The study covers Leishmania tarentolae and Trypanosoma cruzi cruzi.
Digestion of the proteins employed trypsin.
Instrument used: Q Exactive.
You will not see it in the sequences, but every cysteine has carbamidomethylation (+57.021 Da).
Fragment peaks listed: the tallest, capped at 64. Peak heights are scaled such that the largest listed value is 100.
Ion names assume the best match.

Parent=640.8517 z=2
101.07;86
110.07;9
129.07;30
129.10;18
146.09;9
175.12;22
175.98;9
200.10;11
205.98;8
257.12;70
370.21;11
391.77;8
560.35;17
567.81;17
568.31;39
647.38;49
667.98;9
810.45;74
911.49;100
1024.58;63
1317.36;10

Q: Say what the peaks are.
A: 175.12 is y1 +R, 560.35 is y5, 647.38 is y6 +S, 810.45 is y7 +Y, 911.49 is y8 +T, 1024.58 is y9 +L, 129.07 is b2 +GA, 257.12 is b3 +Q, 370.21 is b4 +L, 567.81 is y10-H2O++, 568.31 is y10-NH3++, 101.07 is a2, 200.10 is int AQ

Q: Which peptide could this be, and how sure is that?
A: GAQLTYSGTVKR
P(correct): 99%

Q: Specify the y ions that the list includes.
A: y1, y5, y6, y7, y8 and y9.

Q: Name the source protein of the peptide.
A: Putative guide RNA associated protein, GAP2 (C4B63_76g32, A0A2V2UW88, Trypanosoma cruzi), residues 288 to 299 (shared; other genes: 3).

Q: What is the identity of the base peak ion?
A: The peak at m/z 911.49 is assigned to y8, which represents the last 8 residues (TYSGTVKR), charge 1+.